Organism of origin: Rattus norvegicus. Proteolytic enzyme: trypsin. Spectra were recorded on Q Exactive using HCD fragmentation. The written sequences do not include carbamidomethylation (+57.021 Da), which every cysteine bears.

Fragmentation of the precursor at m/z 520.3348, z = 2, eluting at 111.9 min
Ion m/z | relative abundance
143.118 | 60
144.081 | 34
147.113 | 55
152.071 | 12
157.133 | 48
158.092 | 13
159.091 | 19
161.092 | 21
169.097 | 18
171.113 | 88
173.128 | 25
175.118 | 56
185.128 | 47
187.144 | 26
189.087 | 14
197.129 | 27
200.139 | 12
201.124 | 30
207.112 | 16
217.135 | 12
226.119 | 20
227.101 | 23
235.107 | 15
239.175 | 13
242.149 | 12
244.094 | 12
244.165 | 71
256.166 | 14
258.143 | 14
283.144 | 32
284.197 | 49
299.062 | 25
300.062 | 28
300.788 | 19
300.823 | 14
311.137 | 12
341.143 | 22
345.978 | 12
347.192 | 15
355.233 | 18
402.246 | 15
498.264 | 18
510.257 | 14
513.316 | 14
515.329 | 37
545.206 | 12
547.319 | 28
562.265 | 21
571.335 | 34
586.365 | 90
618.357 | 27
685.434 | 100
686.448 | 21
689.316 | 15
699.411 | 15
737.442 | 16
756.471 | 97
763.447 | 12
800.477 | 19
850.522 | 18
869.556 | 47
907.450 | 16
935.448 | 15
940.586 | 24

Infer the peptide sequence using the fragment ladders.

Precursor: m/z 520.3348; charge: 2+; neutral mass: 1038.655 Da.

For the y series, read from the C-terminus and start from water plus a proton (19.018):
y1 175.118: +156.100 = R
y3 402.246: +227.128 = a gap consistent with A + R, or L/I + N, or Q + V
y4 515.329: +113.083 = L/I
y5 586.365: +71.036 = A
y6 685.434: +99.069 = V
y7 756.471: +71.037 = A
y8 869.556: +113.085 = L/I
y9 940.586: +71.030 = A
Step from the last y ion to MH+: 99.08 = V

We read the b series from the N-terminus, starting from a proton (1.007):
b2 171.113: +170.106 = a gap consistent with A + V, or G + L/I
b3 284.197: +113.084 = L/I
b4 355.233: +71.036 = A

Together the steps give VALAVAL{227.128}R, with each open stretch written as its mass. I and L are not distinguished.

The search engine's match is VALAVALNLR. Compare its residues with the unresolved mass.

Gap 227.128 -> NL (227.127)
Calculated mass 1038.655 Da; observed 1038.655 Da.

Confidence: 99%
Explained peaks: {"y1": 175.118, "y3": 402.246, "y4": 515.329, "y5": 586.365, "y6": 685.434, "y7": 756.471, "y8": 869.556, "y9": 940.586, "b2": 171.113, "b3": 284.197, "b4": 355.233, "y1-NH3": 158.092, "a2": 143.118, "int AVA": 242.149, "int ALA": 256.166}